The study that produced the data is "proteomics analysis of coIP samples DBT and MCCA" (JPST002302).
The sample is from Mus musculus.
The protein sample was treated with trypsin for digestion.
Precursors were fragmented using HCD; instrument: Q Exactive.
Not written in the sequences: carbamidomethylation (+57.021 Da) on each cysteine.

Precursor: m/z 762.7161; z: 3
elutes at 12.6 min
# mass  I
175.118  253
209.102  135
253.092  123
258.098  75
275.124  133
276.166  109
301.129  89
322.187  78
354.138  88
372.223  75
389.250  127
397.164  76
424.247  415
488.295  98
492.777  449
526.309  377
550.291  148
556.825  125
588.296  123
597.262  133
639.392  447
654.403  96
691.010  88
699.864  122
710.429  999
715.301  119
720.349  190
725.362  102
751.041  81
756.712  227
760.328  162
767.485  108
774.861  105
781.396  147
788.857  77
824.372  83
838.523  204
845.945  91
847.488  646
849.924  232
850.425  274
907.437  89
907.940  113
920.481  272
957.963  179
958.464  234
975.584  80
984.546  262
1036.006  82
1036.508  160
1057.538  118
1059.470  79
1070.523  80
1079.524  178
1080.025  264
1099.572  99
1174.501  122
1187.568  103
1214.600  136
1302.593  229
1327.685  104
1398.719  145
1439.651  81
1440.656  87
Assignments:
m/z 710.429: y6+
m/z 847.488: y7+
m/z 492.777: y8++
m/z 639.392: y5+
m/z 424.247: y7++
m/z 526.309: y4+
m/z 850.425: y14++ M+1
m/z 1080.025: y19++ M+1
m/z 984.546: y8+
m/z 175.118: y1+
m/z 958.464: y16++ M+1
m/z 849.924: y14++
m/z 1302.593: b12+
m/z 756.712: p-H2O+++
m/z 957.963: y16++
m/z 1079.524: y19++
m/z 1036.508: y18++ M+1
m/z 550.291: y9++
m/z 781.396: y13++
m/z 1398.719: y12+
m/z 1214.600: y10+
m/z 209.102: internal HA
m/z 275.124: internal HH
m/z 389.250: y3+
m/z 253.092: internal DH
m/z 588.296: b6+
m/z 699.864: y12++
m/z 907.940: y15++ M+1
m/z 276.166: y2+
m/z 1327.685: y11+
m/z 1187.568: b11+
m/z 725.362: b7+
m/z 1099.572: y9+
m/z 907.437: y15++
m/z 301.129: internal HY
m/z 354.138: internal TDH
m/z 691.010: y18+++
m/z 1440.656: b13+ M+1
m/z 824.372: b15++
m/z 1036.006: y18++
m/z 1439.651: b13+
m/z 1070.523: y19-H2O++
m/z 322.187: internal HAL
m/z 788.857: b14++
m/z 372.223: b4+
Match: KSGVTDHYALDDHHALHLTR
ID confidence: 99%
Could also be: none
Modified residues: none; Matched intensity: 79%; Backbone bonds with an ion: 18 of 19; From protein: Methylcrotonoyl-CoA carboxylase beta chain, mitochondrial (Mccc2, Q3ULD5); Species: Mus musculus; Residues the ladder does not order: G3-V4